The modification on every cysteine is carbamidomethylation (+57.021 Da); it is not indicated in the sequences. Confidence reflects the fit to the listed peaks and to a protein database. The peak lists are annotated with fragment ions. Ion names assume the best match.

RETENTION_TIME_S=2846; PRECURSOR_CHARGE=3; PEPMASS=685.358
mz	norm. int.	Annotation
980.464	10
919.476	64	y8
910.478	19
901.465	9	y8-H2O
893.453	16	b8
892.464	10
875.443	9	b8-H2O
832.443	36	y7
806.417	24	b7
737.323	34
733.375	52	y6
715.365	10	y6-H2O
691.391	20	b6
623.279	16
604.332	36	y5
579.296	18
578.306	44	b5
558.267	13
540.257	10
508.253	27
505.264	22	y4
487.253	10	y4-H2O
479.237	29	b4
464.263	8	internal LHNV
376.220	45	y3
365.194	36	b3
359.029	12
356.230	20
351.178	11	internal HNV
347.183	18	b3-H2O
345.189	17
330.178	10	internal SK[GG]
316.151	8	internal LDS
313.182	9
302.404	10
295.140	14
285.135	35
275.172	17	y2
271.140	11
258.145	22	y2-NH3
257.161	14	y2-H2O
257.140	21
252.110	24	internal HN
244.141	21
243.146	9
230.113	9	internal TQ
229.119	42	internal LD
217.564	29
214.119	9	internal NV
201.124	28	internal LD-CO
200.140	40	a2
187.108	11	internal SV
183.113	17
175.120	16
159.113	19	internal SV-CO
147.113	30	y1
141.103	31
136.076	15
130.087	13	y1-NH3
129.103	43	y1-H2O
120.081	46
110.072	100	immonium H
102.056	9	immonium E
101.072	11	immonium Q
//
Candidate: NLHNVLDSK[GG]SVEVETQK (prob. 99%)
Elemental formula: C86H144N26O32
Calculated monoisotopic mass: 2053.0440 Da
Matched intensity: 66%
Cleavages seen: 14 of 16
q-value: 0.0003
Protein: Centromere protein F (CENPF, P49454)
Protein's organism: Homo sapiens
Observed mass: 2053.052 Da
Order not shown by the fragments: N1-H3

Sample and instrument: Organism: Homo sapiens. Sample details: strain: U2OS; material: cells; treatment: MG132 (proteasome inhibitor); dose: 10 µM; time: 4 h; medium: DMEM with 10% fetal bovine serum; extract: diGly (K-ε-GG) antibody enrichment; fraction: pool P2. Proteolytic enzyme: trypsin. The instrument was Q Exactive, and the fragmentation method was HCD.